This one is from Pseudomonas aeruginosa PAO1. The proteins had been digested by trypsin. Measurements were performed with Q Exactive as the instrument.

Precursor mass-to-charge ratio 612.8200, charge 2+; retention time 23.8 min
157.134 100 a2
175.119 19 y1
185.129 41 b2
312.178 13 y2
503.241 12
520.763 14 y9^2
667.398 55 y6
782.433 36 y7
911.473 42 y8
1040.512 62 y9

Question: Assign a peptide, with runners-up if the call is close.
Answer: AIEEDGGKIHR
Confidence: 99%
Other possibilities: n/a

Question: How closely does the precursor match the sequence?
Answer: The deviation from the calculated m/z of 612.8202 is -0.3 ppm.

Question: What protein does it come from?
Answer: Small ribosomal subunit protein bS6 (rpsF, Q9HUM9), residues 28 to 38.